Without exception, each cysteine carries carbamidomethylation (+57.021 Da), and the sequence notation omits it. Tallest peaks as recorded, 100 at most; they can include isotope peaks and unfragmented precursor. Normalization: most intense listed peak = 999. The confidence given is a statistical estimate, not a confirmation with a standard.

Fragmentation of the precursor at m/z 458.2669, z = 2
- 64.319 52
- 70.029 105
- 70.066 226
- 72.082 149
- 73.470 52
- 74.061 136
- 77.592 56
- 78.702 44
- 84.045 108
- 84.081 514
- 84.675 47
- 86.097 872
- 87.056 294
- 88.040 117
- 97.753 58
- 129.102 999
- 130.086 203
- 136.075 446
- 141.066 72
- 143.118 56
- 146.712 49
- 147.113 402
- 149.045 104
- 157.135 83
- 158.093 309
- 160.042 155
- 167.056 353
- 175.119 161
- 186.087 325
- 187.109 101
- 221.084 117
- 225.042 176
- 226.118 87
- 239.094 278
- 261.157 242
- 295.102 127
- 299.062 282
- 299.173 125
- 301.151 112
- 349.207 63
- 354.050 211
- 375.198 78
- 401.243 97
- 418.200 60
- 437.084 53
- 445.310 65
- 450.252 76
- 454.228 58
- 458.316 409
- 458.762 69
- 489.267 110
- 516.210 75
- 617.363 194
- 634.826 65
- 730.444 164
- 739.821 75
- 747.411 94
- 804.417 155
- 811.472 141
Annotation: [(84.08, "immonium K-NH3"), (86.10, "immonium L/I"), (87.06, "a1"), (88.04, "immonium D"), (129.10, "y1-H2O"), (130.09, "y1-NH3"), (147.11, "y1"), (158.09, "a2"), (186.09, "b2"), (261.16, "y2"), (299.17, "b3"), (401.24, "y7^2+"), (489.27, "y4"), (617.36, "y5"), (730.44, "y6")]
Candidate: NALKDINK - high, 99%
Mods: none | Elemental formula: C39H70N12O13 | Calculated mass: 914.5185 Da | Error: +0.8 ppm | Share of listed intensity explained: 47% | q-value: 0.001 | Source protein: Acetylxylan esterase (BKM63_19750, A0A1J7CF87) | Protein positions: 448-455 | Taxon: Flavobacterium johnsoniae | Stretches of unproven order: D5-I6

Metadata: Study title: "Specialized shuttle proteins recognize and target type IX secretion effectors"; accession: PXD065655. The sample was taken from Flavobacterium johnsoniae. Conditions of this sample: strain: CJ1827 (streptomycin-resistant derivative of ATCC 17061); material: cell lysate; medium: Casitone Yeast Extract (CYE); extract: anti-GFP co-immunoprecipitation after DSSO cross-linking. The peptides result from digestion with trypsin. For these measurements the instrument was Q Exactive Plus. Fragment m/z values are singly charged equivalents where a charge could be assigned, and as recorded otherwise.